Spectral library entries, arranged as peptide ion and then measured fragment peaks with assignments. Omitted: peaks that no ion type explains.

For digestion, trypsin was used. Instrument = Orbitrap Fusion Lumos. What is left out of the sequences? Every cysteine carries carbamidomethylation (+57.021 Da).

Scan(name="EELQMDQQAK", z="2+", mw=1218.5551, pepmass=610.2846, mass_to_charge=[101.071,102.055,129.102,130.086,147.112,200.102,200.139,201.123,218.150,231.097,241.081,242.149,244.092,257.123,259.092,328.198,329.181,346.207,353.181,354.165,371.191,372.153,375.132,443.187,456.256,457.240,474.266,482.223,503.190,572.268,589.292,703.307,720.333,728.288,830.379,831.365,848.390,944.447,961.475], relInt=[11.1,6.2,6.8,5.4,9.9,1.9,1.2,3.9,13.3,35.5,23.8,23.5,6.2,3.5,50.7,5.9,9.3,11.2,4.1,20.0,7.3,3.8,9.6,2.7,6.8,16.4,19.9,7.4,9.7,6.7,45.5,6.5,100.0,1.0,26.1,57.0,48.2,1.8,31.9], assignment=["imm. Q","a1","y1-H2O","y1-NH3","y1","QA internal","y2-H2O","y2-NH3","y2","a2","b2-H2O","LQ internal","DQ internal","QQ internal","b2","y3-H2O","y3-NH3","y3","ELQ-H2O internal","b3-H2O","ELQ internal","DQQ internal","QMD internal","DQQA internal","y4-H2O","y4-NH3","y4","b4-H2O","QMDQ internal","y5-NH3","y5","y6-NH3","y6","b6-H2O","y7-H2O","y7-NH3","y7","y8-NH3","y8"])
ID confidence: 99%

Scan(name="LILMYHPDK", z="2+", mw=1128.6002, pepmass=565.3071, mass_to_charge=[110.071,129.102,130.086,136.075,147.112,199.180,217.137,227.175,235.119,245.130,340.258,341.185,350.145,359.191,432.170,478.239,496.252,545.251,556.793,659.311,790.353,885.421,903.439,1016.523], relInt=[18.6,11.8,3.8,12.8,7.0,90.0,6.2,34.0,2.9,3.7,6.4,2.6,3.2,37.1,11.5,6.0,13.3,20.5,2.7,18.2,37.7,4.4,100.0,6.1], assignment=["imm. H","y1-H2O","y1-NH3","imm. Y","y1","a2","LM-CO internal","b2","HP internal","LM internal","b3","y3-H2O","HPD internal","y3","MYH internal","y4-H2O","y4","LMYH internal","precursor-NH3^2+","y5","y6","y7-H2O","y7","y8"])
ID confidence: 99%

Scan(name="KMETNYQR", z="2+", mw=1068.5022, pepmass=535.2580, mass_to_charge=[101.107,104.053,136.075,158.092,175.119,233.095,242.132,243.116,260.141,261.089,286.150,303.177,371.173,372.162,389.185,449.215,462.202,466.240,526.252,563.255,580.284,664.304,681.330,767.335,792.357,810.372,923.398,924.387,941.412,1069.505], relInt=[3.1,2.1,1.0,1.4,8.5,1.2,1.6,2.8,4.6,1.3,2.2,2.2,2.5,1.3,2.4,1.2,1.0,4.4,4.3,1.3,8.9,1.1,31.1,1.9,9.5,79.1,2.4,3.7,100.0,76.7], assignment=["a1","imm. M","imm. Y","y1-NH3","y1","ME-CO internal","b2-H2O","b2-NH3","b2","ME internal","y2-NH3","y2","b3-H2O","b3-NH3","b3","y3-NH3","y7-H2O^2+","y3","precursor-H2O^2+","y4-NH3","y4","y5-NH3","y5","b6","y6-H2O","y6","y7-H2O","y7-NH3","y7","precursor"])
ID confidence: 99%